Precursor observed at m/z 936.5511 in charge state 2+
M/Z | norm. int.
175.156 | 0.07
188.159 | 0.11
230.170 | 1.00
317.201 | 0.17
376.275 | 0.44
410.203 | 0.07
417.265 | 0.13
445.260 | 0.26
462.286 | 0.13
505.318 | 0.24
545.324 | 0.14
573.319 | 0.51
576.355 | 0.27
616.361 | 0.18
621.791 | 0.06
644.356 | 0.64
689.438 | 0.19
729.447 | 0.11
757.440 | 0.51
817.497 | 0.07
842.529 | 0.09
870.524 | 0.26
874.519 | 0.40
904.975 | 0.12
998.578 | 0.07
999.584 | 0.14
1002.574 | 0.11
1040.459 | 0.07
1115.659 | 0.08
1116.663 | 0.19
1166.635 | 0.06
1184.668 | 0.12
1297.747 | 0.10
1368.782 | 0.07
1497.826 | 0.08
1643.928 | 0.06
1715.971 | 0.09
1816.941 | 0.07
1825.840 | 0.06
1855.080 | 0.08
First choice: [TMT6plex]-SQQALLQGQLAEK[TMT6plex] [very high, 99%]
Modified residues: a TMT 6/10/11-plex tag on the N-terminus and a TMT 6/10/11-plex tag on K13
Formula: C76[13C]8H144N20[15N]2O25
Calculated mass: 1871.0882 Da
Intensity explained: 78%
Bond coverage: 12 of 12
Species: Mus musculus
Neutral mass: 1871.088 Da
Peaks accounted for:
230.170 → whole tag
317.201 → b1
376.275 → y1
417.265 → a2
445.260 → b2
505.318 → y2
545.324 → a3
573.319 → b3
576.355 → y3
616.361 → a4
644.356 → b4
689.438 → y4
729.447 → a5
757.440 → b5
817.497 → y5
842.529 → a6
870.524 → b6
874.519 → y6
998.578 → b7
1002.574 → y7
1115.659 → y8
1166.635 → b9-NH3

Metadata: Source organism: Mus musculus. Sample conditions: strain: C57BL/6J; genotype: wild type. Enzymatic digestion was performed using trypsin. The data come from Orbitrap Fusion Lumos.